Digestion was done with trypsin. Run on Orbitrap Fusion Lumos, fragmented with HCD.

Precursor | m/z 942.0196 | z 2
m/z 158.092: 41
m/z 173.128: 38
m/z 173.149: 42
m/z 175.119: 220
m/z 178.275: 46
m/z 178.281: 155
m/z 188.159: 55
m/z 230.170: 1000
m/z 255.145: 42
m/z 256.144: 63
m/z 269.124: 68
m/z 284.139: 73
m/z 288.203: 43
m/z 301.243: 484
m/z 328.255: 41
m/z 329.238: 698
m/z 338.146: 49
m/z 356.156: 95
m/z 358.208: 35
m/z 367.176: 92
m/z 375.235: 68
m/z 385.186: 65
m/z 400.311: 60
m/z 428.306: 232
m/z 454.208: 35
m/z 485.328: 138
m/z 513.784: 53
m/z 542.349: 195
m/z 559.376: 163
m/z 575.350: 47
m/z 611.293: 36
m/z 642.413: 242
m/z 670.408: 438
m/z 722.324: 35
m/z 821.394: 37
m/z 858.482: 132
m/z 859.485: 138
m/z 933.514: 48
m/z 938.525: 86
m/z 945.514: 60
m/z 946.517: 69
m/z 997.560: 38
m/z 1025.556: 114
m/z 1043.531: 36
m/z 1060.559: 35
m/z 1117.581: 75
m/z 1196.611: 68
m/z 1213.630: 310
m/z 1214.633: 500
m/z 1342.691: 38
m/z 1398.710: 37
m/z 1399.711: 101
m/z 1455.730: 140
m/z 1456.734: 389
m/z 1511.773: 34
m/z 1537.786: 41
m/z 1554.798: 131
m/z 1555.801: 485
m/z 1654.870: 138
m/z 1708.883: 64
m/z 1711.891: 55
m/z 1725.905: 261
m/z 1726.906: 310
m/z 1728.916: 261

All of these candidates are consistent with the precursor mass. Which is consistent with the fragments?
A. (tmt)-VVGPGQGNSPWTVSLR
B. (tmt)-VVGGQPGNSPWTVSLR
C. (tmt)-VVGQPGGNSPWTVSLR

The answer is (tmt)-VVGGQPGNSPWTVSLR, option B.

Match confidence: 99%
Peak assignments:
mz,ion
175.119,y(1)
288.203,y(2)
375.235,y(3)
575.350,y(5)
858.482,y(7)
945.514,y(8)
1213.630,y(11)
1398.710,y(13)
1455.730,y(14)
1554.798,y(15)
329.238,b(1)
428.306,b(2)
485.328,b(3)
542.349,b(4)
670.408,b(5)
938.525,b(8)
1025.556,b(9)
158.092,y(1)-NH3
358.208,y(3)-NH3
1196.611,y(11)-NH3
1537.786,y(15)-NH3
301.243,a(1)
400.311,a(2)
642.413,a(5)
997.560,a(9)
933.514,precursor-NH3++
256.144,internal PW-CO
269.124,internal PGN
284.139,internal PW
356.156,internal PGNS
367.176,internal PWT-H2O
385.186,internal PWT
230.170,cleaved tag
859.485,y(7) isotope
946.517,y(8) isotope